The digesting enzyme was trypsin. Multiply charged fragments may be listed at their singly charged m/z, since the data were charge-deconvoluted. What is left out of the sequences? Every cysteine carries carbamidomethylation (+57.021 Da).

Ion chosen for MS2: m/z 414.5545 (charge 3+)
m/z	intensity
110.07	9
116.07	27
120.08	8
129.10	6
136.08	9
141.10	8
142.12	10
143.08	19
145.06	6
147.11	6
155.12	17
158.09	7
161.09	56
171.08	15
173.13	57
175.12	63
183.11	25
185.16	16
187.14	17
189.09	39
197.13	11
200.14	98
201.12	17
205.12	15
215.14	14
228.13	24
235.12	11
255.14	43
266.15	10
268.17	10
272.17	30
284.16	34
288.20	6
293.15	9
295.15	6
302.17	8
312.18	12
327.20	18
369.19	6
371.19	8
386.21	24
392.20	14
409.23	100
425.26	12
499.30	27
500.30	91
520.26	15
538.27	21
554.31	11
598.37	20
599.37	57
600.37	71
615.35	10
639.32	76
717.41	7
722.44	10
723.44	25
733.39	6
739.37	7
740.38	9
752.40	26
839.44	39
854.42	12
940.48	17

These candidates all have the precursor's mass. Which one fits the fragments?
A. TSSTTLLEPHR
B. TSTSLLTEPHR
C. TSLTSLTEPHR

The answer is C. How many b and y ions does each candidate match? 6 for A, 8 for B and 11 for C.

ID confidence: 99%
Annotated peaks:
110.07: Imm-H
158.09: y1-NH3
161.09: a2
171.08: b2-H2O
175.12: y1
189.09: b2
205.12: y3^2
284.16: b3-H2O
295.15: y2-NH3
302.17: b3
312.18: y2
392.20: y3-NH3
409.23: y3
520.26: y4-H2O
538.27: y4
639.32: y5
752.40: y6
839.44: y7
940.48: y8